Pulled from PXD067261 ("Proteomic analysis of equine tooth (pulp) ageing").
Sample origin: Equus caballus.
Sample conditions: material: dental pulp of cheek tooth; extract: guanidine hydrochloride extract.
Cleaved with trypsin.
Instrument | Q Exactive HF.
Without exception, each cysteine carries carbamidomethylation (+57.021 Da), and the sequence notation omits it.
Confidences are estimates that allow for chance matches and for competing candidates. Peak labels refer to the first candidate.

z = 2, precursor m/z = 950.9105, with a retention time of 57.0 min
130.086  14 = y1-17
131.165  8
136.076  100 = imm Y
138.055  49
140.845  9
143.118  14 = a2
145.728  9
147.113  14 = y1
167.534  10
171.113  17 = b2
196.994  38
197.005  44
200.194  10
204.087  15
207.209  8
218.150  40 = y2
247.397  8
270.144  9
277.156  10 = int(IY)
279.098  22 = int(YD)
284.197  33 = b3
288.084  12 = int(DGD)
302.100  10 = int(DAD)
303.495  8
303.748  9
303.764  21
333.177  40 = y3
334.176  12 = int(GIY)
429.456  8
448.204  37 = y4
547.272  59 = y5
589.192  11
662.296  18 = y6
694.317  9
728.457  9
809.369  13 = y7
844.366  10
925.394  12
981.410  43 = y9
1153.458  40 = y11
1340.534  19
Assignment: LGIYDADGDGDFDVDDAK (firm)
Modified residues: none; Chemical formula: C81H117N19O34; Matched intensity: 62%; Backbone bonds with an ion: 11 of 17; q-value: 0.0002; Source protein: Aspartyl/asparaginyl beta-hydroxylase (ASPH, A0A3Q2LSJ6); Residues: 90-107; Neutral mass: 1899.806 Da; Residues whose order the peaks leave open: L1-G2, Y4-D7, G8-D9, G10-D11